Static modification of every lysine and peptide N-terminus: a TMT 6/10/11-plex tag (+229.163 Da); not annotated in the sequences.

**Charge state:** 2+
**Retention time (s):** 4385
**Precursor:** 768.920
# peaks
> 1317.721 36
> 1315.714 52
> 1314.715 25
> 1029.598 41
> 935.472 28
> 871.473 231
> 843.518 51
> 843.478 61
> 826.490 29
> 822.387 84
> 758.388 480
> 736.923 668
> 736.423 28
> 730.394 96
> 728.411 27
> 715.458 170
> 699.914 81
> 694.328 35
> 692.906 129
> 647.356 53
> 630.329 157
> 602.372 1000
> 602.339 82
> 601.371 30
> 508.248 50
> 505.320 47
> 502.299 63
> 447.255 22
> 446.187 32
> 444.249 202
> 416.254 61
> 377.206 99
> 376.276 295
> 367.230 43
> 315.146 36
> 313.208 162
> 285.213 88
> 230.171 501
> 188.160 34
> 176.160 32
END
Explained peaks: 230.17 is whole tag, 376.28 is y1+, 377.21 is b1+, 444.25 is b2-CH4SO+, 446.19 is int MWQ, 505.32 is y2+, 508.25 is b2+, 602.37 is y3+, 630.33 is b3-CH4SO+, 694.33 is b3+, 715.46 is y4+, 736.92 is prec-CH4SO++, 758.39 is b4-CH4SO+, 822.39 is b4+, 826.49 is y5-NH3+, 843.52 is y5+, 871.47 is b5-CH4SO+, 935.47 is b5+, 1029.60 is y6+
Matches:
#1 M[+15.9949]MWQIPEK (prob. 0.98)
Chemical formula: C64[13C]8H115N13[15N]2O17S2
Calculated mass: 1535.8246 Da
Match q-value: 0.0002

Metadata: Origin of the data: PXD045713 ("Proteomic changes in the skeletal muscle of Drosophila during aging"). The sample analysed here came from Drosophila melanogaster. The peptides result from digestion with trypsin. Acquisition details: instrument Orbitrap Fusion, fragmentation HCD.